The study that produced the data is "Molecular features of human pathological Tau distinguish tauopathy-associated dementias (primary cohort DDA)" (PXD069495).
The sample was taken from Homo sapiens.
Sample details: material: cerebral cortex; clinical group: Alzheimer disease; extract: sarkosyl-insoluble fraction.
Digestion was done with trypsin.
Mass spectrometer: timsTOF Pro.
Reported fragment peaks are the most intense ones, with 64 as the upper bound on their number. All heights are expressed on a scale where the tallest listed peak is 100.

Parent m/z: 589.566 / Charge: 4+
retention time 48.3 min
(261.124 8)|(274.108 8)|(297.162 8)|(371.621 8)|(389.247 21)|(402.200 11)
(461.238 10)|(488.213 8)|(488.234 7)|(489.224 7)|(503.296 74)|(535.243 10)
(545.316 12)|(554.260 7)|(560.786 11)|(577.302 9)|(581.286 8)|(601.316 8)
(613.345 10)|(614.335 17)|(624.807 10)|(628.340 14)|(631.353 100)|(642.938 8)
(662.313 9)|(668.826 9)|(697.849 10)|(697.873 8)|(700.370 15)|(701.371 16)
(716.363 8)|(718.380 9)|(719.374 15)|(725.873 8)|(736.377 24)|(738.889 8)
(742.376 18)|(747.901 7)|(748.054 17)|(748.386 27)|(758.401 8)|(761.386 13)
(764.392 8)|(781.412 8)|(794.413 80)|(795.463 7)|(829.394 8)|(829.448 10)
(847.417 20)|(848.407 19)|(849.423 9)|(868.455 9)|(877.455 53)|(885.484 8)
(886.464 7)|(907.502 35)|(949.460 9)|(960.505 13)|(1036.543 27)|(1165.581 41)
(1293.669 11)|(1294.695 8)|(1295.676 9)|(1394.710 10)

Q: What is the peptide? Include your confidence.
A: LSSEGKPYVTKEELYQNLTR [very high, 99%]

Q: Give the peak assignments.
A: 261.124: int(PY), 389.247: y3, 402.200: int(SEGK), 461.238: int(PYVT), 488.234: int(TKEE), 503.296: y4, 535.243: int(EELY), 613.345: y5-H2O, 614.335: y5-NH3, 631.353: y5, 697.873: y11++, 716.363: b13-NH3++, 718.380: int(PYVTKE), 738.889: y12-NH3++, 748.054: y19+++, 748.386: y19+++ iso1, 781.412: b14++, 794.413: y6, 868.455: y14-H2O++, 877.455: y14++, 907.502: y7, 1036.543: y8, 1165.581: y9, 1293.669: y10, 1394.710: y11